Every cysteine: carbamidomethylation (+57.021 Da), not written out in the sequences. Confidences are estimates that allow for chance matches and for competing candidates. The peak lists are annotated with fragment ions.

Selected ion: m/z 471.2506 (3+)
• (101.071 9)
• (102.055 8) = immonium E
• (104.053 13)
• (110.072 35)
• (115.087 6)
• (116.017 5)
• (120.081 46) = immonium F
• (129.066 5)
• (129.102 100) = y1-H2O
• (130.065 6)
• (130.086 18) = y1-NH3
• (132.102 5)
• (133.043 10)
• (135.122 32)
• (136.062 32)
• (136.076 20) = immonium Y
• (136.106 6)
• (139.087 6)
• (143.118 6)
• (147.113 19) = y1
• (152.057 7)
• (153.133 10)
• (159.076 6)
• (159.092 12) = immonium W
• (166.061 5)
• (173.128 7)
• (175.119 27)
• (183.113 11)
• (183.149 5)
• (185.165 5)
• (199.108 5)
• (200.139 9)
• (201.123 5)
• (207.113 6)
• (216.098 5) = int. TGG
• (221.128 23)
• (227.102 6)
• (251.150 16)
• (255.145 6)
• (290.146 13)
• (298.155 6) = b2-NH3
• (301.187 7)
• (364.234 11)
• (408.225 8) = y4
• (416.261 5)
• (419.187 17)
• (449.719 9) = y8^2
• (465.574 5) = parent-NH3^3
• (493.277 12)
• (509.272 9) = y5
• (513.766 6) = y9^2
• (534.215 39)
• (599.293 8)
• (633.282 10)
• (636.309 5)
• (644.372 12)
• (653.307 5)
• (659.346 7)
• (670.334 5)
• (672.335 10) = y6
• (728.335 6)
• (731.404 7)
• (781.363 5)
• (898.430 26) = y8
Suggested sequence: KWAKPEYTGGFK
P(correct): 0.99
Modifications: none
Molecular formula: C68H98N16O17
Protein match: Titin (Ttn, A2ASS6)
Position in protein: 23165-23176
Peptide ends: one end was not made by the enzyme
Order not shown by the fragments: K1-A3, P5-E6, G9-F11

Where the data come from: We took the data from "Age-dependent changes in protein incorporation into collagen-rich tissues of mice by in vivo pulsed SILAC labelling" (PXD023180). Derived from Mus musculus. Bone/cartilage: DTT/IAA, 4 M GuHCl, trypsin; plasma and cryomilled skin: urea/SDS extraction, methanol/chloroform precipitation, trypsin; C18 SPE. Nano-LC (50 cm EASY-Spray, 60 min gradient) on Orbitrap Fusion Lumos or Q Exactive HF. Conditions of this sample: treatment: pulsed SILAC heavy lysine diet. For digestion, trypsin was used. Method used for fragmentation: HCD.